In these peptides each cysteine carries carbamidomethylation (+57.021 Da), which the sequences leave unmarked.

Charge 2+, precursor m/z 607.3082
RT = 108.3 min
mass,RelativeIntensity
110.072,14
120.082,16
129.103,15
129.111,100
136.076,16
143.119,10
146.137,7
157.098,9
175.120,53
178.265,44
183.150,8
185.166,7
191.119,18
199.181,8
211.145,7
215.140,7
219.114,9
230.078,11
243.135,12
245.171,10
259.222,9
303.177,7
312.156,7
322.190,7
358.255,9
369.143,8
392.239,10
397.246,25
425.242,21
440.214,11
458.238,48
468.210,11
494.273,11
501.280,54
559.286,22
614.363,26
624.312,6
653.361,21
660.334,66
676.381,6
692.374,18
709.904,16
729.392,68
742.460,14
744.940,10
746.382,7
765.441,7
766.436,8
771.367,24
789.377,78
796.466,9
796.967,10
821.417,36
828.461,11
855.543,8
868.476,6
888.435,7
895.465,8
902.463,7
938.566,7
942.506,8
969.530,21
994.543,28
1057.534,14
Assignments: y1 +R 175.120; y4 +PAD 458.238; y5 +T 559.286; y6 +T 660.334; y7 +E 789.377; y8 +I 902.463; b3 +[Gln->pyro-Glu]-QSL 312.156; b4 +I 425.242; y7-H2O 771.367; a4 397.246
Leading candidate: [Gln->pyro-Glu]-QSLIETTPADR
Posterior probability: 99%
Molecular formula: C51H84N14O20
Calculated monoisotopic mass: 1212.5986 Da
Explained intensity: 29%
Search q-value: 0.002

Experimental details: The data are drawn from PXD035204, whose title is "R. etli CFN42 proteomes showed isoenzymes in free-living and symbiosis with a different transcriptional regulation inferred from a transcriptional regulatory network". In terms of species, the sample is from Rhizobium etli CFN 42. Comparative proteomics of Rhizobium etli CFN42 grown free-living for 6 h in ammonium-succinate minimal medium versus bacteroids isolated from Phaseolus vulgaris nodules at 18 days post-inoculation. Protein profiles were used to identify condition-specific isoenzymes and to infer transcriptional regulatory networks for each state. Recorded for this sample: strain: CFN42; material: bacteroids from root nodules; setting: symbiosis with Phaseolus vulgaris; time: 18 days post-inoculation. enzyme=trypsin. Spectra were recorded on LTQ using HCD fragmentation.